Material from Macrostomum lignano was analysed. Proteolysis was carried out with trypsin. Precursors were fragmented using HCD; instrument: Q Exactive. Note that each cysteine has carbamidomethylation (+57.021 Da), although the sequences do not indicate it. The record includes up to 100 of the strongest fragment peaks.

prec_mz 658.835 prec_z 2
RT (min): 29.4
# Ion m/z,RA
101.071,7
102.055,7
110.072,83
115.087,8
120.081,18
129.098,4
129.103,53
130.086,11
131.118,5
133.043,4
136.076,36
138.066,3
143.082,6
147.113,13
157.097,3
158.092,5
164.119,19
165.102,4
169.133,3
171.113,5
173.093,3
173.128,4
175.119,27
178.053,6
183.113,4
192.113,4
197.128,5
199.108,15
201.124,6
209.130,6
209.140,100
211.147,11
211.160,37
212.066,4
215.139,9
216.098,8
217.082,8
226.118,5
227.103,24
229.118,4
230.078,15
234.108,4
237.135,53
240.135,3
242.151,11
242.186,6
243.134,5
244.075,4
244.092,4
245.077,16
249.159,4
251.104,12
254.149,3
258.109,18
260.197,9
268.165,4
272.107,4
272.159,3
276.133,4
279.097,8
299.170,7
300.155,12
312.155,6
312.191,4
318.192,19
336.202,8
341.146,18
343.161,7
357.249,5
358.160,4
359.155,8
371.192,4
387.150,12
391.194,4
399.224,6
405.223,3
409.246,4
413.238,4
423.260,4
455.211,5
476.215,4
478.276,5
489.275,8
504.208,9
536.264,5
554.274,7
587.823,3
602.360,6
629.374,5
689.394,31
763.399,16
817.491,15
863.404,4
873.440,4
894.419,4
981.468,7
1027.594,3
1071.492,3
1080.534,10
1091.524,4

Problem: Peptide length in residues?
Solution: 11 residues in total.

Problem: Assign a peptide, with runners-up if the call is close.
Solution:
  HVVSMPENYIK (prob. 0.99)

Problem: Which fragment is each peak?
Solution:
102.055 E immonium
110.072 H immonium
129.103 y1-H2O
130.086 y1-NH3
136.076 Y immonium
147.113 y1
209.140 a2
237.135 b2
242.186 y2-H2O
260.197 y2
318.192 b3-H2O
336.202 b3
341.146 internal PEN
391.194 internal NYI
405.223 b4-H2O
423.260 y3
504.208 internal PENY
536.264 b5-H2O
554.274 b5
763.399 y6
894.419 b8
981.468 y8
1080.534 y9